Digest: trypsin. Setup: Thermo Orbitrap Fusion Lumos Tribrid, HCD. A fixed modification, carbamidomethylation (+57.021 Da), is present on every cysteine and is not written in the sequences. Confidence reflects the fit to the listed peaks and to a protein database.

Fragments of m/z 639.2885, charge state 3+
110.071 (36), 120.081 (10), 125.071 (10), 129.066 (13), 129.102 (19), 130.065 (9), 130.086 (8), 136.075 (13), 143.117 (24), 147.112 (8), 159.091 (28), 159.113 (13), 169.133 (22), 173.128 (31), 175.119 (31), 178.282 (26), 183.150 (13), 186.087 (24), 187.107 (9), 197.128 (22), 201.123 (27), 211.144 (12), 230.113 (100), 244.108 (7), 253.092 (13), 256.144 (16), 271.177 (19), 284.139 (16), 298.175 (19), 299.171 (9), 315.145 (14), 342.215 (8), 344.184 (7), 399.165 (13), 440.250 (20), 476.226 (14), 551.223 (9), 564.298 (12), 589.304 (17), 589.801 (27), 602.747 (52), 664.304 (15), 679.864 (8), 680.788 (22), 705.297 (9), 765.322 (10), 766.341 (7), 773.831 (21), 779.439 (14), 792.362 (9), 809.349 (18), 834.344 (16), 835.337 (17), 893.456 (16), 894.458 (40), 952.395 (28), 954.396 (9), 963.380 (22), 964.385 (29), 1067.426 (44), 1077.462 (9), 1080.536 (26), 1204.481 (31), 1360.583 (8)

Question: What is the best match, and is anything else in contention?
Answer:
1. GAGLAWGVHDCQLCSER (prob. 99%)

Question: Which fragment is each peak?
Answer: 110.071 imm H, 129.066 b2, 159.091 imm W, 175.119 y1, 186.087 b3, 271.177 a4, 299.171 b4, 315.145 internal-AWG, 551.223 y4, 602.747 y9 2+, 664.304 y5, 680.788 y11 2+, 765.322 y12-NH3 2+, 773.831 y12 2+, 792.362 y6, 809.349 y13 2+, 952.395 y7, 1067.426 y8, 1204.481 y9, 1360.583 y11

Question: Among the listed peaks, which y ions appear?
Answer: y1, y4, y5, y6, y7, y8, y9, y11, y12 and y13.

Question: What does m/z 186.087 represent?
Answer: m/z 186.087, ion b3, the first 3 residues (GAG), charge 1+.

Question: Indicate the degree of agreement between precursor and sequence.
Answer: The calculated m/z comes out at 639.2894, for an error of -1.5 ppm.

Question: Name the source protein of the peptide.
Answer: Latent-transforming growth factor beta-binding protein 4 (LTBP4, Q8N2S1), residues 314 to 330.